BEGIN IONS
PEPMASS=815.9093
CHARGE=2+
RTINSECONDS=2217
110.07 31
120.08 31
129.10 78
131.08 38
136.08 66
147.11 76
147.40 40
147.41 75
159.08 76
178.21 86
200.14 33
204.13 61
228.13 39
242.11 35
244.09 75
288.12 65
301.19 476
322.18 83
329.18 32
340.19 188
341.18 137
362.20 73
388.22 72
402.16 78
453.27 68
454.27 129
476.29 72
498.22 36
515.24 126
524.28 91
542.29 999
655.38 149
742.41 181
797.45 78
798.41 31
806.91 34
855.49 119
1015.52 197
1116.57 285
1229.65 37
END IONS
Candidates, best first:
  SAENLTC[Carbamidomethyl]LSLPGSPGK - 99%
Chemical formula: C68H115N19O25S; Calculated mass: 1629.8032 Da; Error: +0.5 ppm; Matched intensity: 75%; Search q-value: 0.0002; Observed mass: 1629.804 Da; Peptide ends: one end was not made by the enzyme; Residues whose order the peaks leave open: S1-A2, P11-G12
Matched peaks: y1-H2O at 129.10, a2 at 131.08, y1 at 147.11, b2 at 159.08, int(NL-CO) at 200.14, y2 at 204.13, int(NL) at 228.13, int(PGS) at 242.11, int(EN) at 244.09, b3 at 288.12, y3 at 301.19, int(NLT) at 329.18, y4 at 388.22, b4 at 402.16, b5-NH3 at 498.22, b5 at 515.24, y6-H2O at 524.28, y6 at 542.29, y7 at 655.38, y8 at 742.41, p-H2O^2 at 806.91, y9 at 855.49, y10 at 1015.52, y11 at 1116.57, y12 at 1229.65

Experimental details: Recorded for this sample: run type: standard; material: synthetic tryptic peptide pool. Note that the data were acquired on Orbitrap Fusion ETD with HCD fragmentation. The peptides are synthetic standards.